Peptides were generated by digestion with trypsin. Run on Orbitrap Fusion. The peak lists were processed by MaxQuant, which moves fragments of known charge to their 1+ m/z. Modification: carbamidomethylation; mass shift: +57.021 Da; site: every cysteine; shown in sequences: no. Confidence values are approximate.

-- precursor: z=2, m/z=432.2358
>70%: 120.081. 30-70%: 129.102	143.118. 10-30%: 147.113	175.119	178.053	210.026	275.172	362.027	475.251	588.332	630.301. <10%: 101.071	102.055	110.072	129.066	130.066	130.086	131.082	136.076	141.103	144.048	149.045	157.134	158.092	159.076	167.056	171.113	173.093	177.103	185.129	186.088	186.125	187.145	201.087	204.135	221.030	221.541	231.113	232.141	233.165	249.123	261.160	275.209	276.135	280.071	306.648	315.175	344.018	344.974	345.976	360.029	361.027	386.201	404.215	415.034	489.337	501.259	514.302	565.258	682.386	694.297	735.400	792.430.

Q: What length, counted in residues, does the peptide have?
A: It has 9 residues.

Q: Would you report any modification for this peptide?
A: None to report.

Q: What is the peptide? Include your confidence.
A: AGFLAEAGK, 0.99

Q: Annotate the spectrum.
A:
101.071 a2+
102.055 imm E
120.081 imm F
129.066 b2+
129.102 y1-H2O+
130.086 y1-NH3+
147.113 y1+
186.125 y2-H2O+
204.135 y2+
275.172 y3+
276.135 b3+
386.201 y4-H2O+
404.215 y4+
475.251 y5+
588.332 y6+
735.400 y7+
792.430 y8+